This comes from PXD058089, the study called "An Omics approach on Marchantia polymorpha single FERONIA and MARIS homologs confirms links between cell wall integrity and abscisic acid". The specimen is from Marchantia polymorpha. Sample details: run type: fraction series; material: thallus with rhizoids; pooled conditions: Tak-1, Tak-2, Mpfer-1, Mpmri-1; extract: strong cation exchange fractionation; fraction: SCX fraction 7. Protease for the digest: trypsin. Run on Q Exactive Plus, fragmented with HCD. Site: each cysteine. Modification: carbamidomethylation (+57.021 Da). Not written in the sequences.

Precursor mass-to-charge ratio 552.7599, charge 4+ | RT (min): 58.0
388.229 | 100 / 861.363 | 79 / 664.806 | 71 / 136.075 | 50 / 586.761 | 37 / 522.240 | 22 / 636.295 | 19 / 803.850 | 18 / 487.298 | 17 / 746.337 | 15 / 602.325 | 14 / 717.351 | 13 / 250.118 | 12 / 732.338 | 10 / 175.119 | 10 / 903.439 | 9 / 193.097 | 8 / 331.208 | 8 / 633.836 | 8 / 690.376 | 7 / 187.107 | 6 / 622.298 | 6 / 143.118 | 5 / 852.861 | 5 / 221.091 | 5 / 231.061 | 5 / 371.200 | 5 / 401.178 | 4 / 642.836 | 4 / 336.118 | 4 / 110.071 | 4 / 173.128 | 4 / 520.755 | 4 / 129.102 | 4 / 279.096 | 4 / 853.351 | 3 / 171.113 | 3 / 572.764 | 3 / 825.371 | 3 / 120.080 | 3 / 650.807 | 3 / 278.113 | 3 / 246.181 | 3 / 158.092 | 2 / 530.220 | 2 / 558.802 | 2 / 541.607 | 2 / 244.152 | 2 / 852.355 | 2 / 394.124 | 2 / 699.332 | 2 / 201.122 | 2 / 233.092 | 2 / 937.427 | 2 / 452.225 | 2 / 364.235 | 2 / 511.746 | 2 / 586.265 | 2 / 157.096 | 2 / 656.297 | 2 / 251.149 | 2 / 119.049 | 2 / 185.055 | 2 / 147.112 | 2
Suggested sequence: REDEERLDEVGYDDVGGVR
Est. probability: 99%
Formula: C90H142N28O37
Calculated mass: 2207.0091 Da
Share of listed intensity explained: 80%
Backbone bonds with an ion: 12 of 18
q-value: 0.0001
Order taken from the database: R1-D3, E5-D8, G17-V18
Ions assigned:
388.229 | 100 y4 / 861.363 | 79 b14++ / 664.806 | 71 b11++ / 136.075 | 50 imm(Y) / 586.761 | 37 b9++ / 522.240 | 22 b8++ / 636.295 | 19 b10++ / 803.850 | 18 b13++ / 487.298 | 17 y5 / 746.337 | 15 b12++ / 602.325 | 14 y6 / 717.351 | 13 y7 / 250.118 | 12 unknown / 732.338 | 10 unknown / 175.119 | 10 y1 / 903.439 | 9 unknown / 193.097 | 8 int(GY-CO) / 331.208 | 8 y3 / 633.836 | 8 unknown / 690.376 | 7 unknown / 187.107 | 6 unknown / 622.298 | 6 unknown / 143.118 | 5 unknown / 852.861 | 5 unknown / 221.091 | 5 int(GY) / 231.061 | 5 int(DD) / 371.200 | 5 y4-NH3 / 401.178 | 4 b3 / 642.836 | 4 unknown / 336.118 | 4 int(GYD) / 110.071 | 4 unknown / 173.128 | 4 unknown / 520.755 | 4 unknown / 129.102 | 4 int(VG-CO) / 279.096 | 4 int(YD) / 853.351 | 3 unknown / 171.113 | 3 unknown / 572.764 | 3 unknown / 825.371 | 3 unknown / 120.080 | 3 unknown / 650.807 | 3 unknown / 278.113 | 3 unknown / 246.181 | 3 unknown / 158.092 | 2 y1-NH3 / 530.220 | 2 b4 / 558.802 | 2 unknown / 541.607 | 2 unknown / 244.152 | 2 y5++ / 852.355 | 2 b14-H2O++ / 394.124 | 2 int(YDD) / 699.332 | 2 unknown / 201.122 | 2 unknown / 233.092 | 2 unknown / 937.427 | 2 y9 / 452.225 | 2 unknown / 364.235 | 2 unknown / 511.746 | 2 unknown / 586.265 | 2 unknown / 157.096 | 2 int(VG) / 656.297 | 2 b11-NH3++ / 251.149 | 2 unknown / 119.049 | 2 unknown / 185.055 | 2 unknown / 147.112 | 2 unknown